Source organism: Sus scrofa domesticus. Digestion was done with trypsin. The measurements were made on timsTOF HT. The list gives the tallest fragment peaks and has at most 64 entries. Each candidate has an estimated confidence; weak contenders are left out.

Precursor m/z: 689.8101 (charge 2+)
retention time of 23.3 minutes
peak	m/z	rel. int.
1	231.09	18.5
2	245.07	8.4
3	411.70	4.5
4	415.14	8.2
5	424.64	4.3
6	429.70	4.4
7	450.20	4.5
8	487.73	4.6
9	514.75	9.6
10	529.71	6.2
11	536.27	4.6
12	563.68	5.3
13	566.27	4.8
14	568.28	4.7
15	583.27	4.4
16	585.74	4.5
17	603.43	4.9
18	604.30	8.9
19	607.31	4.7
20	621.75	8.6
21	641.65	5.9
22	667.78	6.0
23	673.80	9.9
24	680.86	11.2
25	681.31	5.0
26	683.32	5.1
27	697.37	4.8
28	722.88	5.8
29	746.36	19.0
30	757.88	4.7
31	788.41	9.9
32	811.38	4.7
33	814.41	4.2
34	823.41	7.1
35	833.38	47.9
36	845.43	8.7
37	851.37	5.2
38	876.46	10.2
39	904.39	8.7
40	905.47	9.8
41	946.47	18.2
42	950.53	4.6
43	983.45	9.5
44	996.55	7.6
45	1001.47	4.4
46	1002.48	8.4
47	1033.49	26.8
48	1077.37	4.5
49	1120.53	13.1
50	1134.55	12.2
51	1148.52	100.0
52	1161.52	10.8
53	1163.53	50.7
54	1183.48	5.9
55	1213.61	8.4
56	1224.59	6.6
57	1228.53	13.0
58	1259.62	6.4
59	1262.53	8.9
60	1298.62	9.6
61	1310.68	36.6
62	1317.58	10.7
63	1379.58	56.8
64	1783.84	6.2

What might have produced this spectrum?
DETSLSRDPFPD
Probability: 99%

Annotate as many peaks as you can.
415.14 -> b4-H2O, 746.36 -> y6, 833.38 -> y7, 904.39 -> b8, 946.47 -> y8, 983.45 -> b9-H2O, 1001.47 -> b9, 1033.49 -> y9, 1120.53 -> a10, 1134.55 -> y10, 1148.52 -> b10, 1228.53 -> b11-NH3

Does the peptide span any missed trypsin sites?
The count is 1, after R7.

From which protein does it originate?
Fibrinogen alpha chain (A0A8D1JIP8), residues 582 to 593 (shared; other genes: 16).